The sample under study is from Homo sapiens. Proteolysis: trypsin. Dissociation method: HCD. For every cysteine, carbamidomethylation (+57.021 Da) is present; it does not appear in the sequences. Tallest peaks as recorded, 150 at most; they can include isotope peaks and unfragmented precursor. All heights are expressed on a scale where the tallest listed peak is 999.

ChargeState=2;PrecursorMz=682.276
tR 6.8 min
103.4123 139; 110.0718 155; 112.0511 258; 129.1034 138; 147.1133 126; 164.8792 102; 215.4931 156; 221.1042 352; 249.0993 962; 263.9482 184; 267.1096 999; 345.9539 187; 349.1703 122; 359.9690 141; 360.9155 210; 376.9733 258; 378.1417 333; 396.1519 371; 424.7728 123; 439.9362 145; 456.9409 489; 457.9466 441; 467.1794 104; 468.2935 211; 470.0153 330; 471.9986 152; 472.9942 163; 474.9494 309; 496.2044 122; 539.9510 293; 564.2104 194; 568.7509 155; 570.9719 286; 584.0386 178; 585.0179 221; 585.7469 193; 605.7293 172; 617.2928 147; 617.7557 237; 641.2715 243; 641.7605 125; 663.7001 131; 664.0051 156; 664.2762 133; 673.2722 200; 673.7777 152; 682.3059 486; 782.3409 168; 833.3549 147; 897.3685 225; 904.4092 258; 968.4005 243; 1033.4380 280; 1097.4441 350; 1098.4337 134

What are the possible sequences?
#1 EHEADTANM[+15.9949]SDK	confident

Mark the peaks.
267.1096,b2
249.0993,b2-18
396.1519,b3
1097.4441,y10
378.1417,b3-18
968.4005,y9
617.7557,y11(2+)
897.3685,y8
673.2722,precursor-18(2+)
564.2104,b5-18
782.3409,y7
110.0718,Imm-H
673.7777,precursor-18(2+) isotope
617.2928,y6-64
129.1034,y1-18
147.1133,y1
349.1703,y3
496.2044,y4

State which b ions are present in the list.
b2 and b3.